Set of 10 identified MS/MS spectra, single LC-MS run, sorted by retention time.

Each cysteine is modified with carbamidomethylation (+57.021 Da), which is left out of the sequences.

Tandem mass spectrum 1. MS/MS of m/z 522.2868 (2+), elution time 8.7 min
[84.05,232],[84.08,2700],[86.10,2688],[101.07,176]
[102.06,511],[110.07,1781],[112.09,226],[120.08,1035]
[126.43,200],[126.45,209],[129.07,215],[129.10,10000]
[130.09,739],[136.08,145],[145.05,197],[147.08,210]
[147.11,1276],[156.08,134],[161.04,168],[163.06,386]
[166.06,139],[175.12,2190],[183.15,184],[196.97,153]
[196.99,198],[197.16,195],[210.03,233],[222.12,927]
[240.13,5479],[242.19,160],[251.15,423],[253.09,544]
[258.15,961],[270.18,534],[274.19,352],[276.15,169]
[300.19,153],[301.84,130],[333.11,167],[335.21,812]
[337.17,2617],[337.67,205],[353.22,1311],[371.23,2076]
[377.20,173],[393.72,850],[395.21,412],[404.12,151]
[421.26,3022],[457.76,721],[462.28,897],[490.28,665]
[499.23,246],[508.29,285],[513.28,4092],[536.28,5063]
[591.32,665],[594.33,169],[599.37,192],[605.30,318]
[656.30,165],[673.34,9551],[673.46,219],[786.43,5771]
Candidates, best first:
* EKIHDFVR (confidence 0.99)
Calculated monoisotopic mass: 1042.5560 Da | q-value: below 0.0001 | Protein: Glycogen [starch] synthase (SMACR_06646, A0A8S8ZZL8) | Order not shown by the fragments: none
Assigned peaks: 84.05 Imm-E-H2O, 84.08 Imm-K-NH3, 86.10 Imm-L/I, 102.06 a1, 110.07 Imm-H, 112.09 Imm-R-NH3, 120.08 Imm-F, 175.12 y1, 240.13 b2-H2O, 242.19 internal KI, 251.15 internal IH, 253.09 internal HD, 258.15 b2, 274.19 y2, 337.17 y5++, 353.22 b3-H2O, 371.23 b3, 393.72 y6++, 421.26 y3, 457.76 y7++, 490.28 b4-H2O, 499.23 internal HDFV, 508.29 b4, 513.28 p-H2O++, 536.28 y4, 605.30 b5-H2O, 673.34 y5, 786.43 y6

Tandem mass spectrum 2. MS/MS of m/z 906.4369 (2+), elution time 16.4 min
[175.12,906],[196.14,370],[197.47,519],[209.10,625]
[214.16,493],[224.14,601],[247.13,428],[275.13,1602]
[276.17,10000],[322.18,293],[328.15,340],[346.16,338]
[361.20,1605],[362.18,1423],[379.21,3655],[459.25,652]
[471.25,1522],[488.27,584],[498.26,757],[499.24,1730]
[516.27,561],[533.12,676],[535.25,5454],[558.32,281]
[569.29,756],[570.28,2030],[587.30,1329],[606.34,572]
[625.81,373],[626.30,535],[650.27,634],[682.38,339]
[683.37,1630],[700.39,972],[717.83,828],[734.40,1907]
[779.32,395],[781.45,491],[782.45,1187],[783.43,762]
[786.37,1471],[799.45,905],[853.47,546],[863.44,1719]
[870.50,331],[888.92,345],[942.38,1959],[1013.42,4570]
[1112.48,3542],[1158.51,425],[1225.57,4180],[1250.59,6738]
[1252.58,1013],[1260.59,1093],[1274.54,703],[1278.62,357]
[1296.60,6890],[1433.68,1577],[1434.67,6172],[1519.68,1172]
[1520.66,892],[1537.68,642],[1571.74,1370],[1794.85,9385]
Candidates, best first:
* QIHHALVAYEDGSDTR (confidence 0.99)
Calculated monoisotopic mass: 1810.8598 Da | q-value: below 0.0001 | Protein: Cryptochrome DASH (SMACR_01274, A0A8S8ZWB4) | Order not shown by the fragments: Q1-H3, G12-D14
Assigned peaks: 175.12 y1, 209.10 internal HA, 214.16 a2, 224.14 b2-H2O, 247.13 internal HH-CO, 275.13 internal HH, 276.17 y2, 322.18 internal HAL, 346.16 internal HHA, 361.20 b3-H2O, 362.18 b3-NH3, 379.21 b3, 488.27 a4, 498.26 b4-H2O, 499.24 b4-NH3, 516.27 b4, 535.25 y5, 569.29 b5-H2O, 570.28 b5-NH3, 587.30 b5, 650.27 y6, 682.38 b6-H2O, 683.37 b6-NH3, 700.39 b6, 779.32 y7, 781.45 b7-H2O, 799.45 b7, 853.47 b8-NH3, 870.50 b8, 942.38 y8, 1013.42 y9, 1112.48 y10, 1225.57 y11, 1260.59 b11-NH3, 1296.60 y12, 1433.68 y13, 1519.68 b14-NH3

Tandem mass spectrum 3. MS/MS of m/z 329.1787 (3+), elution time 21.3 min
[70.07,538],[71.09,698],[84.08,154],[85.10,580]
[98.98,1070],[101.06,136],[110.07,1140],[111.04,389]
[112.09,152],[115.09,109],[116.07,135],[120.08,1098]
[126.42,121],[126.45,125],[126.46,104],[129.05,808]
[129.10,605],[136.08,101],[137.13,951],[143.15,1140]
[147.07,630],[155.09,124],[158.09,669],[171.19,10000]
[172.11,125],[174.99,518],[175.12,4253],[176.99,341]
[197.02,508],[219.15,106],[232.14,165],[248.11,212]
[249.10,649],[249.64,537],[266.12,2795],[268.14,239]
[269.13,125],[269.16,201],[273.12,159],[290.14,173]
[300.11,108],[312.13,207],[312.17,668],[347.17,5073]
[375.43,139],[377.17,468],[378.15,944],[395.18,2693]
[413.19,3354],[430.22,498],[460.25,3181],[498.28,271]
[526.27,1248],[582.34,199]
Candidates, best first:
* HQFIIGDR (confidence 0.99)
Calculated monoisotopic mass: 984.5141 Da | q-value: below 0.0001 | Protein: K Homology domain-containing protein (SMACR_06322, A0A8S9A2Y0) | Order not shown by the fragments: H1-Q2
Assigned peaks: 110.07 Imm-H, 112.09 Imm-R-NH3, 120.08 Imm-F, 158.09 y1-NH3, 175.12 y1, 248.11 b2-H2O, 249.10 b2-NH3, 266.12 b2, 273.12 y2-NH3, 290.14 y2, 347.17 y3, 395.18 b3-H2O, 413.19 b3, 460.25 y4, 498.28 a4, 526.27 b4

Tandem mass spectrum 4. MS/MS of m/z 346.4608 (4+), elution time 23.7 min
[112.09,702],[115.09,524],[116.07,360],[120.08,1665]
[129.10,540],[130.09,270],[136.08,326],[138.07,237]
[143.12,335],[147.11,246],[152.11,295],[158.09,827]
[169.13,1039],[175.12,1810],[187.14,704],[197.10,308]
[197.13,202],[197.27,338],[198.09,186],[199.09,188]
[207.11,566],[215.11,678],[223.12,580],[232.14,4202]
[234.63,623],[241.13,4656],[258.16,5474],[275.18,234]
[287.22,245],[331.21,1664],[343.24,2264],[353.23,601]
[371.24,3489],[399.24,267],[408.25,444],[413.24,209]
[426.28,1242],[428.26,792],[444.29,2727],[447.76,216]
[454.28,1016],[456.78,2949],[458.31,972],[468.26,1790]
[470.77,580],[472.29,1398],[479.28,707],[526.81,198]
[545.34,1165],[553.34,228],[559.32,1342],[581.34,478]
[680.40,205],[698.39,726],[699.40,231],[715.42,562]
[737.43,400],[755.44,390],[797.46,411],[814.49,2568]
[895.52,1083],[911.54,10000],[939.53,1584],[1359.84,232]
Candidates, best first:
* TRLTPVRDIVGR (confidence 0.99)
Calculated monoisotopic mass: 1381.8154 Da | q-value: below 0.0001 | Protein: FAD dependent oxidoreductase domain-containing protein (SMACR_02862, A0A8S8ZS38) | Order not shown by the fragments: T1-R2
Assigned peaks: 112.09 Imm-R-NH3, 158.09 y1-NH3, 169.13 internal PV-CO, 175.12 y1, 197.13 internal PV, 215.11 y2-NH3, 232.14 y2, 241.13 b2-NH3, 258.16 b2, 331.21 y3, 343.24 a3, 353.23 b3-H2O, 371.24 b3, 399.24 y7-NH3++, 426.28 y4-H2O, 444.29 y4, 447.76 y8-NH3++, 454.28 b4-H2O, 468.26 internal PVRD, 472.29 b4, 526.81 b9++, 559.32 y5, 581.34 internal PVRDI, 698.39 y6-NH3, 715.42 y6, 797.46 y7-NH3, 814.49 y7, 911.54 y8, 939.53 b8

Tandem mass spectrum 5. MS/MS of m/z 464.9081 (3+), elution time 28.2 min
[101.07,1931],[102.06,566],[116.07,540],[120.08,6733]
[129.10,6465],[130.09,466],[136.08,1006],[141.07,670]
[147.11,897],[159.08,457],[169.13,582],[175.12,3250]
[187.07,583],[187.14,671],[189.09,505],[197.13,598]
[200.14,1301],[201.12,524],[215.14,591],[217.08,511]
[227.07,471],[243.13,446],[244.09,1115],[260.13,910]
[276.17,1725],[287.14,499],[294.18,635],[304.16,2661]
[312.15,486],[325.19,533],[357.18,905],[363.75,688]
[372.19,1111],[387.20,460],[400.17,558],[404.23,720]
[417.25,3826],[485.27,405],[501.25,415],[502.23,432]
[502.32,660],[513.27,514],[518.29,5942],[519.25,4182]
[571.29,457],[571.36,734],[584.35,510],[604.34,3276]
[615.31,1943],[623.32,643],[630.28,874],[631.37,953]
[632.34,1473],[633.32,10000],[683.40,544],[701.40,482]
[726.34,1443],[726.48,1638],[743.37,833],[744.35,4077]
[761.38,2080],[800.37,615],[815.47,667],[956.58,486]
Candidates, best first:
* FKQDLQDTLER (confidence 0.99)
Calculated monoisotopic mass: 1391.7045 Da | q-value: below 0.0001 | Protein: DNA polymerase alpha subunit B (SMACR_03126, A0A8S8ZXY2) | Order not shown by the fragments: none
Assigned peaks: 102.06 Imm-E, 120.08 Imm-F, 175.12 y1, 187.14 internal TL-CO, 189.09 internal DT-CO, 197.13 internal TL-H2O, 215.14 internal TL, 217.08 internal DT, 243.13 internal LE, 244.09 internal QD, 260.13 b4++, 276.17 b2, 287.14 y2-NH3, 304.16 y2, 357.18 internal QDL, 372.19 b6-NH3++, 387.20 b3-NH3, 404.23 b3, 417.25 y3, 485.27 internal KQDL, 501.25 b4-H2O, 502.23 b4-NH3, 518.29 y4, 519.25 b4, 604.34 a5, 615.31 b5-NH3, 623.32 y10++, 632.34 b5, 633.32 y5, 743.37 b6-NH3, 744.35 y6-NH3, 761.38 y6

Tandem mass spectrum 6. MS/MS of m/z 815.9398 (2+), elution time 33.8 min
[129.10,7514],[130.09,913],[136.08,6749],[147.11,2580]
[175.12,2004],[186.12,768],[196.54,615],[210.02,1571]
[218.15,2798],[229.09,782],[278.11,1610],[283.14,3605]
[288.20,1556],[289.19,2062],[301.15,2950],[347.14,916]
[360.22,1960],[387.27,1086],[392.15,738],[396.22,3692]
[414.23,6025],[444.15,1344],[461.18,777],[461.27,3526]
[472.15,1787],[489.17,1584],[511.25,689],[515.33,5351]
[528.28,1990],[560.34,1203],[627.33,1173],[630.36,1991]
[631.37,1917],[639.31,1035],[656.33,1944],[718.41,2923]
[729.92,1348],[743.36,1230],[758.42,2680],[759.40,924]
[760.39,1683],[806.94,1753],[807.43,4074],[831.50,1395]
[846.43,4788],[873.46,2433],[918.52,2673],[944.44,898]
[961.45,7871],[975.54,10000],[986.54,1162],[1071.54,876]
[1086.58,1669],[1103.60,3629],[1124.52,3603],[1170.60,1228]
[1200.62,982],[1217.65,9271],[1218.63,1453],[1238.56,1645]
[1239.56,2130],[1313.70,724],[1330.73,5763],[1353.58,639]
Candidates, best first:
* DGKLNQGSLSAVTAAAK (confidence 0.99)
Calculated monoisotopic mass: 1629.8686 Da | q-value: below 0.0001 | Protein: Probable electron transfer flavoprotein subunit alpha (SMACR_01843, A0A8S9A3W1) | Order not shown by the fragments: none
Assigned peaks: 129.10 y1-H2O, 130.09 y1-NH3, 147.11 y1, 186.12 internal GK, 218.15 y2, 283.14 b3-H2O, 289.19 y3, 301.15 b3, 360.22 y4, 396.22 b4-H2O, 414.23 b4, 461.27 y5, 511.25 b5-NH3, 528.28 b5, 560.34 y6, 627.33 b13-H2O++, 631.37 y7, 639.31 b6-NH3, 656.33 b6, 718.41 y8, 729.92 y15++, 758.42 y16++, 807.43 p-NH3++, 831.50 y9, 918.52 y10, 975.54 y11, 1071.54 b11, 1086.58 y12-NH3, 1103.60 y12, 1170.60 b12, 1200.62 y13-NH3, 1217.65 y13, 1313.70 y14-NH3, 1330.73 y14
Looks chimeric with: GGYNNYDSEDGAVLR (2+), giving 175.12 y1, 278.11 b3, 288.20 y2, 387.27 y3, 392.15 b4, 515.33 y5, 630.36 y6, 846.43 y8, 961.45 y9, 1124.52 y10, 1238.56 y11

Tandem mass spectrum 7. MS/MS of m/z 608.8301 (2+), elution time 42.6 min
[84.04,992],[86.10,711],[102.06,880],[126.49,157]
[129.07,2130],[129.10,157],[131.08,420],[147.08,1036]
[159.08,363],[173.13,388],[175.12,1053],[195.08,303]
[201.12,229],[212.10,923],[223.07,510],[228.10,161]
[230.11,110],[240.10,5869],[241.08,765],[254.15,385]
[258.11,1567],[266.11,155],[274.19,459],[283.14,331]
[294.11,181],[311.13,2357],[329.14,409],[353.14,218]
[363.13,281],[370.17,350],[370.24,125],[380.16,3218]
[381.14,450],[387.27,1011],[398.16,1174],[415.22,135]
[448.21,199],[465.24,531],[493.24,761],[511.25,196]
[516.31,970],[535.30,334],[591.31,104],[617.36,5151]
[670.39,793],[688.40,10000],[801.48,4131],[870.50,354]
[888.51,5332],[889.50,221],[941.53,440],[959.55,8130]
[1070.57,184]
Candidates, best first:
* EQASLATELVR (confidence 0.99)
Calculated monoisotopic mass: 1215.6459 Da | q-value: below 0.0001 | Protein: GTPase-activating protein GYP5 (SMACR_06265, A0A8S8ZK03) | Order not shown by the fragments: E1-Q2
Assigned peaks: 84.04 Imm-E-H2O, 86.10 Imm-L/I, 102.06 a1, 131.08 internal AS-CO, 159.08 internal AS, 173.13 internal SL-CO, 175.12 y1, 201.12 internal SL, 230.11 a2, 240.10 b2-H2O, 241.08 b2-NH3, 258.11 b2, 274.19 y2, 311.13 b3-H2O, 329.14 b3, 370.24 y3-NH3, 387.27 y3, 398.16 b4-H2O, 415.22 internal LATE, 511.25 b5-H2O, 516.31 y4, 535.30 y10-H2O++, 617.36 y5, 670.39 y6-H2O, 688.40 y6, 801.48 y7, 870.50 y8-H2O, 888.51 y8, 959.55 y9, 1070.57 y10-NH3

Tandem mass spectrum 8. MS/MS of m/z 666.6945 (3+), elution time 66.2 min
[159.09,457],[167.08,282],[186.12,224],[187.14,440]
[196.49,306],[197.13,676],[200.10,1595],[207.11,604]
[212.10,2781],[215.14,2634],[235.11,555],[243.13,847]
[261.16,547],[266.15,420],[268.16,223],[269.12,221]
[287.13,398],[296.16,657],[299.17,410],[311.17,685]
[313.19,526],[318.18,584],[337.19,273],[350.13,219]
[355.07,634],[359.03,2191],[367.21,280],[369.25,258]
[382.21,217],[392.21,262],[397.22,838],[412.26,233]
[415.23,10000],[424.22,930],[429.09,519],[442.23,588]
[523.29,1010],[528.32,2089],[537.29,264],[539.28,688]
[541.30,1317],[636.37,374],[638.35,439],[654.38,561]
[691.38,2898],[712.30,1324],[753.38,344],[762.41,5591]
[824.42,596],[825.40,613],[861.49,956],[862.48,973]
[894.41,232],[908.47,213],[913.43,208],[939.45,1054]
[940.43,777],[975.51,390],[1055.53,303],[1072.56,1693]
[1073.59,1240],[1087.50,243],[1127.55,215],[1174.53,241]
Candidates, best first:
* EIAQVLASNPNVAYLPGGGK (confidence 0.99)
Calculated monoisotopic mass: 1997.0582 Da | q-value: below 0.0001 | Protein: Prohibitin (SMACR_05532, A0A8S9A1Q8) | Order not shown by the fragments: E1-I2, A3-Q4, A7-N9, G18-K20
Assigned peaks: 186.12 y2-H2O, 200.10 internal AQ, 207.11 internal AY-CO, 212.10 internal NP, 215.14 a2, 235.11 internal AY, 243.13 b2, 261.16 y3, 268.16 internal LPG, 269.12 internal PGGG, 296.16 b3-H2O, 299.17 internal AQV, 311.17 internal PNV, 313.19 internal IAQ, 318.18 y4, 382.21 internal PNVA, 412.26 internal IAQV, 415.23 y5, 424.22 b4-H2O, 442.23 b4, 523.29 b5-H2O, 528.32 y6, 541.30 b5, 636.37 b6-H2O, 654.38 b6, 691.38 y7, 762.41 y8, 861.49 y9, 908.47 b9-H2O, 975.51 y10, 1055.53 y11-NH3, 1072.56 y11
Looks chimeric with: MDHATGVLSFDADVFSSAK (3+), giving 392.21 y4, 539.28 y5, 638.35 y6, 712.30 b7, 753.38 y7, 824.42 y8, 825.40 b8

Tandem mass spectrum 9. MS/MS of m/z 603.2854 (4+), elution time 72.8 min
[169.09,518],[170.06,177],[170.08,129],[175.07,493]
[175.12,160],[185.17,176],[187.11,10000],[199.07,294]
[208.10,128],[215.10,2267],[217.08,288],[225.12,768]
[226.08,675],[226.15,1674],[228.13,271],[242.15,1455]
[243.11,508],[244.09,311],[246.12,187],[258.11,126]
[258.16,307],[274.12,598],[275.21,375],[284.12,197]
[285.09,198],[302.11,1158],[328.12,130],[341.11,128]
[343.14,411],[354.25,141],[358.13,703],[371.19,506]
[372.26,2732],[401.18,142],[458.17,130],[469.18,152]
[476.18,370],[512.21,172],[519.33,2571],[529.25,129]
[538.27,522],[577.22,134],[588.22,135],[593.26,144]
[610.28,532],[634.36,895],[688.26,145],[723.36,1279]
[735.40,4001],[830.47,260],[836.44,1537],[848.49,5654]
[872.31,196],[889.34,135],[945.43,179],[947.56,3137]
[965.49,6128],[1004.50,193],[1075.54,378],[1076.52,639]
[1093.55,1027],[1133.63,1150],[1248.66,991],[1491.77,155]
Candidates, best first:
* DVSSWDTENQDWVITDFPKK (confidence 0.99)
Calculated monoisotopic mass: 2409.1125 Da | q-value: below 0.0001 | Protein: Beta-glucosidase cel3A (SMACR_04515, A0A8S8ZR20) | Order not shown by the fragments: D1-V2, S3-Q10
Assigned peaks: 175.07 internal SS, 187.11 a2, 199.07 internal DT-H2O, 215.10 b2, 217.08 internal DT, 226.08 internal EN-H2O, 226.15 internal PK, 243.11 internal NQ, 244.09 internal EN, 246.12 internal SW-CO, 274.12 internal SW, 275.21 y2, 284.12 b3-H2O, 358.13 internal NQD, 372.26 y3, 401.18 internal DWV, 476.18 internal SSWD, 519.33 y4, 634.36 y5, 735.40 y6, 830.47 y7-H2O, 848.49 y7, 947.56 y8, 1133.63 y9, 1248.66 y10

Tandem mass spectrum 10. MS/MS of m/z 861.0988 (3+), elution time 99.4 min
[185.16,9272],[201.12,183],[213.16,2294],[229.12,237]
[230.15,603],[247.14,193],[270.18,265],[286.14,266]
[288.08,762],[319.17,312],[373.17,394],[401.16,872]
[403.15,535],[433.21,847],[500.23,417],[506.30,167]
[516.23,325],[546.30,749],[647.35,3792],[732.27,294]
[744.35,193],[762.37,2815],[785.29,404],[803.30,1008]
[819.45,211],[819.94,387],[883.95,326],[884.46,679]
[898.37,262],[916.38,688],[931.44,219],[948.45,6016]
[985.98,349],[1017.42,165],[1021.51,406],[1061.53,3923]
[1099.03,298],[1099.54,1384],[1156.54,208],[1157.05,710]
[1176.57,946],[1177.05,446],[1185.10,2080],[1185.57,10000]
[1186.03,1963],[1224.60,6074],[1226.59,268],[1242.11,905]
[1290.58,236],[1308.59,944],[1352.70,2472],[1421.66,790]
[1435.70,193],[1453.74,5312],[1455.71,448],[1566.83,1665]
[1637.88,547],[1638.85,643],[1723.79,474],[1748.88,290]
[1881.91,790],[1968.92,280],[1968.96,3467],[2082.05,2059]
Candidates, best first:
* VIGDDLSDEAITKYLWDTLNSGR (confidence 0.99)
Calculated monoisotopic mass: 2580.2708 Da | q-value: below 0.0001 | Protein: Citrate synthase (SMACR_02401, A0A8S8ZFM5) | Order not shown by the fragments: V1-I2, S7-D8, E9-A10, S21-R23
Assigned peaks: 201.12 internal LS, 213.16 b2, 229.12 internal DL, 230.15 internal TK, 270.18 b3, 286.14 internal IGD, 288.08 internal GDD, 319.17 y3, 373.17 y7-NH3++, 401.16 internal IGDD, 403.15 internal SDEA, 433.21 y4, 500.23 b5, 506.30 internal ITKY, 546.30 y5, 647.35 y6, 762.37 y7, 883.95 y15++, 948.45 y8, 1061.53 y9, 1099.03 y19++, 1224.60 y10, 1352.70 y11, 1453.74 y12, 1566.83 y13, 1968.96 y17, 2082.05 y18

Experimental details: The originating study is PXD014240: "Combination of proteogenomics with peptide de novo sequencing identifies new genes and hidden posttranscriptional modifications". Species sampled: Sordaria macrospora. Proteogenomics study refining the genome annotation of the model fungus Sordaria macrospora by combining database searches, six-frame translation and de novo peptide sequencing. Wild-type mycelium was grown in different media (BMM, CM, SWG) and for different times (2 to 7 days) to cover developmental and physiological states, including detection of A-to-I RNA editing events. Recorded for this sample: strain: R19027 (wild type); genotype: wild type; genome: PRJNA391581; material: mycelium; time: 7 days; medium: BMM liquid medium; method: trypsin digestion, pH 8. The enzyme used for digestion was trypsin.